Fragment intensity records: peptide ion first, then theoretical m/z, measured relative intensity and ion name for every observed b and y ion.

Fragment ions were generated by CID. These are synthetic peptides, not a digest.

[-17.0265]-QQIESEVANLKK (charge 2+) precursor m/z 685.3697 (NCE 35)
-----
  240.098/17 <b2>
  275.208/7 <y2>
  353.182/40 <b3>
  388.292/8 <y3>
  444.761/7 <y8 2+>
  482.225/35 <b4>
  502.335/21 <y4>
  509.282/15 <y9 2+>
  565.824/28 <y10 2+>
  569.257/6 <b5>
  573.372/47 <y5>
  629.854/2 <y11 2+>
  672.440/40 <y6>
  698.299/6 <b6>
  797.368/13 <b7>
  801.483/28 <y7>
  868.405/8 <b8>
  888.515/100 <y8>
  982.448/3 <b9>
  1017.557/38 <y9>
  1095.532/24 <b10>
  1130.642/5 <y10>
-----

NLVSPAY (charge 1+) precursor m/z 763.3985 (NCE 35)
-----
  228.134/2 <b2>
  253.118/5 <y2>
  327.203/11 <b3>
  350.171/100 <y3>
  414.235/25 <b4>
  437.203/95 <y4>
  511.287/3 <b5>
  536.271/15 <y5>
  582.325/22 <b6>
  649.356/1 <y6>
-----

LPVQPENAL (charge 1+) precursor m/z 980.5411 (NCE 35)
-----
  310.213/1 <b3>
  317.182/1 <y3>
  438.271/28 <b4>
  535.324/2 <b5>
  543.277/100 <y5>
  664.366/13 <b6>
  671.336/20 <y6>
  770.404/2 <y7>
  778.409/22 <b7>
  849.446/48 <b8>
  867.457/17 <y8>
-----

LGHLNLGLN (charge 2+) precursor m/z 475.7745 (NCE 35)
-----
  246.145/9 <y2>
  303.166/7 <y3>
  308.172/3 <b3>
  353.206/1 <b7 2+>
  409.748/20 <b8 2+>
  416.250/11 <y4>
  419.233/2 <y8 2+>
  421.256/14 <b4>
  530.293/8 <y5>
  535.299/11 <b5>
  643.377/2 <y6>
  648.383/24 <b6>
  705.404/18 <b7>
  818.488/100 <b8>
  837.458/2 <y8>
-----